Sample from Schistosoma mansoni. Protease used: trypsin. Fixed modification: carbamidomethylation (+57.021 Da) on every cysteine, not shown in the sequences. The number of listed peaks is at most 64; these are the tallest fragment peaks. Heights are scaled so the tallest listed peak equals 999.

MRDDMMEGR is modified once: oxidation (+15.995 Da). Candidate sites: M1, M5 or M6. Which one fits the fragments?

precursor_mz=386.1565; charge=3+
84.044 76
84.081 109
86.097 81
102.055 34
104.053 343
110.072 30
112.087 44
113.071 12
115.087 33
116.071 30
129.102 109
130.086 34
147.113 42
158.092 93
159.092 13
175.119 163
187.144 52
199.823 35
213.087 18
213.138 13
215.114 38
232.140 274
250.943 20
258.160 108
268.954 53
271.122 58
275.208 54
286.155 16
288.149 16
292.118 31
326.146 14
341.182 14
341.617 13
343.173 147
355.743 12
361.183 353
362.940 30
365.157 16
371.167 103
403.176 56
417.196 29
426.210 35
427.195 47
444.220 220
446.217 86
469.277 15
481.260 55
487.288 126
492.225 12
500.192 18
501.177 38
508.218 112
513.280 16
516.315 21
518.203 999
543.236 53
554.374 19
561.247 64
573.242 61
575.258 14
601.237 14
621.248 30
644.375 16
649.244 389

On the basis of y4 at 508.218 and b5 at 649.244, the site that fits is M6, not M5. There is a fit between y4 at 508.218, b4 at 518.203 and b5 at 649.244 and M6, and none between y4 at 508.218, b4 at 518.203 and b5 at 649.244 and M1. The modified site is M6, giving MRDDMM(+15.99)EGR.

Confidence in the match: 95%
Marked peaks: {"175.119": "y1 +R", "232.140": "y2 +G", "361.183": "y3 +E", "508.218": "y4 +M(+15.99)", "288.149": "b2 +MR", "403.176": "b3 +D", "518.203": "b4 +D", "649.244": "b5 +M", "158.092": "y1-NH3", "215.114": "y2-NH3", "343.173": "y3-H2O", "444.220": "y4-CH4SO", "575.258": "y5-CH4SO", "621.248": "y5-H2O", "271.122": "b2-NH3", "500.192": "b4-H2O", "501.177": "b4-NH3", "84.044": "immonium E-H2O", "102.055": "immonium E", "104.053": "immonium M", "112.087": "immonium R-NH3"}